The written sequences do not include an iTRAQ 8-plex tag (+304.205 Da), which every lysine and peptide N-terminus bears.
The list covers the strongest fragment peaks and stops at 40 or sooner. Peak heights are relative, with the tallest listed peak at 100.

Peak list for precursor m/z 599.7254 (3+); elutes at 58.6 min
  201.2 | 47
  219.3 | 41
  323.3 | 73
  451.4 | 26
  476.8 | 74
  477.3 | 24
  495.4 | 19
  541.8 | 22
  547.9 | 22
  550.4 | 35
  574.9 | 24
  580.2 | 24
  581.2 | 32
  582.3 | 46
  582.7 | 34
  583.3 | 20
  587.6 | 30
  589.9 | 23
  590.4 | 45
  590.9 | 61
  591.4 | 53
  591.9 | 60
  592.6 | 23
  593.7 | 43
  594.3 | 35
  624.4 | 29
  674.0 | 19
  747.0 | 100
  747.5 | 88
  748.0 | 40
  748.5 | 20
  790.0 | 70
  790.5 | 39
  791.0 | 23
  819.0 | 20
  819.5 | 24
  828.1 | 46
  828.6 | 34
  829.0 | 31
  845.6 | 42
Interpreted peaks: y1+ 451.4 | b3++ 476.8 | y2+ 550.4 | b5++ 574.9 | precursor-H2O+++ 593.7 | b6++ 624.4 | b7++ 674.0 | y5+ 845.6
Sequence: SQKPVVVK
Posterior probability: 0.98
Close rivals: none
Elemental formula: C61[13C]21H145N20[15N]3O20
Explained intensity: 19%
Neutral mass: 1796.154 Da

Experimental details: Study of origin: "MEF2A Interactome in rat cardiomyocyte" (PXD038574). Sampled organism(s): Rattus norvegicus. Conditions of this sample: strain: Sprague Dawley; material: primary neonatal cardiomyocytes; treatment: anti-Flag immunoprecipitation; medium: DMEM/F12 with 10% fetal bovine serum; mixed conditions: 3 Flag-MEF2A transfected and 3 non-transfected control IPs. Peptides were generated by digestion with trypsin. The peptide ions were fragmented by CID; the mass spectrometer was Orbitrap Fusion. Fragment tolerance: 0.5 m/z.